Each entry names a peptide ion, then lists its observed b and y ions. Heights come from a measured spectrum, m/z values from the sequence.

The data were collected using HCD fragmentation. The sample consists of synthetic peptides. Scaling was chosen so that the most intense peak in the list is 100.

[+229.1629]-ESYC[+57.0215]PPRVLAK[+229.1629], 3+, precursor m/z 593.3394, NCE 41
359.21	52	b1
376.28	55	y1
408.29	2	y5^2
446.24	65	b2
447.31	72	y2
456.81	3	y6^2
505.34	29	y7^2
560.28	21	b7^2
560.40	66	y3
585.35	8	y8^2
609.31	88	b3
609.81	4	b8^2
659.47	47	y4
666.35	6	b9^2
666.89	10	y9^2
701.87	6	b10^2
710.40	33	y10^2
769.34	100	b4
815.57	2	y5
866.39	3	b5
912.62	2	y6
963.44	5	b6
1009.67	12	y7
1169.70	3	y8
1218.61	3	b8
1402.73	1	b10

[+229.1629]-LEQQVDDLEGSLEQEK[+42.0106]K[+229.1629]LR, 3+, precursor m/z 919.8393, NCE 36
175.12	40	y1
288.20	13	y2
343.25	49	b1
408.29	37	y4^2
472.30	61	b2
536.84	40	y6^2
600.36	43	b3
601.36	16	y7^2
657.90	14	y8^2
701.42	12	y9^2
728.41	72	b4
729.93	53	y10^2
794.45	16	y11^2
815.57	12	y4
827.48	30	b5
850.99	35	y12^2
908.50	33	y13^2
942.51	37	b6
1057.54	100	b7
1072.67	23	y6
1170.62	16	b8
1292.20	21	b18^2
1299.66	15	b9
1458.85	19	y10

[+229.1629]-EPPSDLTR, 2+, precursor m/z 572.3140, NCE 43
175.12	65	y1
276.17	9	y2
344.68	3	y6^2
359.21	79	b1
389.25	72	y3
393.21	4	y7^2
456.27	18	b2
504.28	3	y4
591.31	6	y5
640.35	5	b4
688.36	18	y6
755.38	58	b5
785.42	100	y7
868.46	5	b6

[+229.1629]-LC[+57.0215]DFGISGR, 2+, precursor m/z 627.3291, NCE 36
175.12	18	y1
232.14	3	y2
319.17	6	y3
343.25	18	b1
432.26	2	y4
489.28	8	y5
503.28	7	b2
618.31	94	b3
636.35	100	y6
751.37	8	y7
765.38	10	b4
822.40	54	b5
911.40	28	y8
935.49	22	b6
1022.52	8	b7
1079.54	12	b8

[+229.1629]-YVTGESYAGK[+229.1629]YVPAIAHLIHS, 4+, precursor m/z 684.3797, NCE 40
106.05	2	y1
235.14	9	y4^2
243.11	57	y2
303.67	9	y5^2
339.19	6	y6^2
356.19	23	y3
393.23	67	b1
395.73	3	y7^2
431.25	2	y8^2
469.28	16	y4
479.78	14	y9^2
492.30	58	b2
593.35	59	b3
606.34	26	y5
650.37	64	b4
757.92	100	b10^2
779.41	88	b5
781.43	5	y20^3
790.46	8	y7
817.98	5	y13^2
839.45	61	b11^2
853.50	13	y14^2
861.49	6	y8
866.45	97	b6
888.98	21	b12^2
958.55	33	y9
973.03	6	b14^2
1029.51	10	b7
1057.62	1	y10
1065.09	4	b16^2
1157.57	2	b9

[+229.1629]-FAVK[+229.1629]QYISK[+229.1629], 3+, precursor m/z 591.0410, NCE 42
376.28	100	y1
377.24	57	b1
448.28	84	b2
452.80	29	b4^2
463.31	83	y2
516.83	64	b5^2
547.34	37	b3
576.39	57	y3
598.37	46	b6^2
612.89	24	y6^2
654.91	14	b7^2
662.42	11	y7^2
697.94	29	y8^2
698.42	27	b8^2
739.46	53	y4
867.51	34	y5
904.60	7	b4

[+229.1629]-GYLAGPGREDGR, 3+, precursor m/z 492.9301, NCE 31
232.14	62	y2
450.26	10	b2
563.34	14	b3
623.32	100	b10^2
634.38	10	b4
651.84	5	b11^2
691.40	14	b5

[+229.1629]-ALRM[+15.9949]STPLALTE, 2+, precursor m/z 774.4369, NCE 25
148.06	4	y1
249.11	37	y2
301.21	4	b1
362.19	8	y3
414.29	2	b2
433.23	4	y4
453.26	4	b6^2
558.33	16	b8^2
570.39	2	b3
593.84	52	b9^2
643.37	13	y6
650.39	100	b10^2
700.91	71	b11^2
744.41	2	y7
905.51	5	b6
1115.64	3	b8
1186.68	4	b9
1299.77	2	b10

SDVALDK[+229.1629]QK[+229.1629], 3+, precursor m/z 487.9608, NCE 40
203.07	55	b2
302.13	50	b3
373.17	8	b4
376.28	50	y1
431.30	100	y3^2
488.81	93	y4^2
504.33	33	y2
545.36	80	y5^2
580.87	81	y6^2
630.41	14	y7^2
687.92	2	y8^2
976.62	2	y4